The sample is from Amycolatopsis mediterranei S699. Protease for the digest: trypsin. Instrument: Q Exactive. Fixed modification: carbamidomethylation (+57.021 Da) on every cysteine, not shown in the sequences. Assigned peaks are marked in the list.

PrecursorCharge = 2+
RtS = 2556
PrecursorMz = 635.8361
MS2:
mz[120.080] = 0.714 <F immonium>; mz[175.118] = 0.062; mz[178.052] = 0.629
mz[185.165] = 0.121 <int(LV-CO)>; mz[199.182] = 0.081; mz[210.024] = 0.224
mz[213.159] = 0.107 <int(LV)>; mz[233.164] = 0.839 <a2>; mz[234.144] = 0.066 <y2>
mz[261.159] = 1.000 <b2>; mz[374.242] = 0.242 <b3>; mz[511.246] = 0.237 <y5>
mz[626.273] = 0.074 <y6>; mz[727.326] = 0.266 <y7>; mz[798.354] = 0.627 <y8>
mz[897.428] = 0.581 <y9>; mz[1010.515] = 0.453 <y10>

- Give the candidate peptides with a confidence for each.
  1. FLLVATDGGYSK | 99%

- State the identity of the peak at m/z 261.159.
  m/z 261.159 represents b2, namely the first 2 residues (FL), charge 1+.